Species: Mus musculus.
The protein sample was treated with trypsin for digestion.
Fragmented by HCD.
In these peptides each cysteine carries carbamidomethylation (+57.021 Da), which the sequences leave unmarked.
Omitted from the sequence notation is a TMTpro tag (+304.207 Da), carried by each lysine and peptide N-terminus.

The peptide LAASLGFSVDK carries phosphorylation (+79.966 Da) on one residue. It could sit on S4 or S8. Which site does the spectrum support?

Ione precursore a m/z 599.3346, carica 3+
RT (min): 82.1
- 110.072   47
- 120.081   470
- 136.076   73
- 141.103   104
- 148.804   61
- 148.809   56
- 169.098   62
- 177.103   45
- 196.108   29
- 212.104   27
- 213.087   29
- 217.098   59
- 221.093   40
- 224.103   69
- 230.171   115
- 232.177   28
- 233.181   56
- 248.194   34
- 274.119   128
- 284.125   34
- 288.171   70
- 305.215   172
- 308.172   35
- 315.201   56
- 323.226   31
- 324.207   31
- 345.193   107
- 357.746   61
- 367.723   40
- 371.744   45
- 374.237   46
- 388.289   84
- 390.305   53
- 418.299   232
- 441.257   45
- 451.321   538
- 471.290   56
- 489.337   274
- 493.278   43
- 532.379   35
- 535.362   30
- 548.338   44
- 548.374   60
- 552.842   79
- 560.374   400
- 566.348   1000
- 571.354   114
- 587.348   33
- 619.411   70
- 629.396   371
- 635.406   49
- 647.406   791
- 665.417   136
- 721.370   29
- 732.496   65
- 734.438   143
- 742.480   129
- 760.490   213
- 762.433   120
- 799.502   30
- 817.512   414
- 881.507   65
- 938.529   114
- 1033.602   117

The modification is placed on S8, which gives LAASLGFS(ph)VDK. Judged by b5 at 760.490 and b6 at 817.512, the fit is to S8 and not to S4.

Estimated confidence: 99%
Marked peaks: y1 (451.32), y2 (566.35), y3 (665.42), b1 (418.30), b2 (489.34), b3 (560.37), b4 (647.41), b5 (760.49), b6 (817.51), y2-H2O (548.34), y3-H2O++ (324.21), y4-H3PO4 (734.44), y4-H3PO4++ (367.72), y5-H3PO4 (881.51), y5-H3PO4++ (441.26), y6-H3PO4 (938.53), b4-H2O (629.40), b5-H2O (742.48), b6-H2O (799.50), b8-H3PO4 (1033.60), a1 (390.31), a3 (532.38), a4 (619.41), a5 (732.50), imm. F (120.08), tag ion (305.22)